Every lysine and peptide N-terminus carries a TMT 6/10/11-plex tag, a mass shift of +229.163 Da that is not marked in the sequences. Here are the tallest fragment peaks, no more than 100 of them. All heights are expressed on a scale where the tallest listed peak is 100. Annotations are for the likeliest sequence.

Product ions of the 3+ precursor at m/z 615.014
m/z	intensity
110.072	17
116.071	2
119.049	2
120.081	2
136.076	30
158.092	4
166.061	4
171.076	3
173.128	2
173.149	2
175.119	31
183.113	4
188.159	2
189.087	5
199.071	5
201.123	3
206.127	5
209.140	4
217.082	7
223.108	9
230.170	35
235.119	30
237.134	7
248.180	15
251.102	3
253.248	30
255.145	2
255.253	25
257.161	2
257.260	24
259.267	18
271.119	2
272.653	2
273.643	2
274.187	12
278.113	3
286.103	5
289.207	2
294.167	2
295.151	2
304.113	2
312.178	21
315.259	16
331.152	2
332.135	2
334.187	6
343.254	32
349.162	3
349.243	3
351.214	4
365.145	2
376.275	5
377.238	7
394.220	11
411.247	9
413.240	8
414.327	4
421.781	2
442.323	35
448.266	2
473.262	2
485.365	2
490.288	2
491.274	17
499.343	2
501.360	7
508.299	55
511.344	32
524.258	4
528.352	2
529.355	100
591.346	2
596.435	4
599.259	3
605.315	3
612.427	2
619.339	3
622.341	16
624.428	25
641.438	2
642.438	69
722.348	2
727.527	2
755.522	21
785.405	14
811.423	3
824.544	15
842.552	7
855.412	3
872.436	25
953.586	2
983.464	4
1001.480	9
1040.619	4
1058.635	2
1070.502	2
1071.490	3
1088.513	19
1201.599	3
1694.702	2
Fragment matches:
110.072,imm H
136.076,imm Y
158.092,y1-NH3
173.128,internal SL-CO
175.119,y1
183.113,internal SL-H2O
189.087,internal SE-CO
199.071,internal SE-H2O
201.123,internal SL
206.127,y3++
209.140,internal HV-CO
217.082,internal SE
223.108,internal SY-CO
230.170,intact tag
235.119,internal PH
237.134,internal HV
251.102,internal SY
257.161,y2-NH3
274.187,y2
278.113,internal YN
286.103,internal SES-H2O
304.113,internal SES
315.259,a1
334.187,internal PHV
343.254,b1
349.162,internal NPH
365.145,internal SYN
394.220,y3-NH3
411.247,y3
414.327,a2
442.323,b2
490.288,y4-H2O
491.274,y4-NH3
501.360,a3
508.299,y4
511.344,b3-H2O
529.355,b3
605.315,y5-NH3
622.341,y5
624.428,b4-H2O
642.438,b4
727.527,a5
755.522,b5
785.405,y6
824.544,b6-H2O
842.552,b6
855.412,y7-NH3
872.436,y7
953.586,b7-H2O
983.464,y8-H2O
1001.480,y8
1040.619,b8-H2O
1058.635,b8
1070.502,y9-H2O
1071.490,y9-NH3
1088.513,y9
1201.599,y10
Best candidate: IVSLLSESYNPHVR
Conf.: 0.99
Elemental formula: C80[13C]4H136N21[15N]O24 | Monoisotopic mass: 1842.0202 Da | Backbone bonds with an ion: 13 of 13 | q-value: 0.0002 | From protein: 26S proteasome non-ATPase regulatory subunit 1 homolog (KIW84_070205, A0A9D4ZTB4) | Protein positions: 651-664 | Measured neutral mass: 1842.020 Da | Order taken from the database: none

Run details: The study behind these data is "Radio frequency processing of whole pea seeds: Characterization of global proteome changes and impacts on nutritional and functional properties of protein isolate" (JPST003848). In terms of species, the sample is from Lathyrus oleraceus subsp. oleraceus. Sample details: material: seed protein isolate. The digesting enzyme was trypsin. For these measurements the instrument was Q Exactive.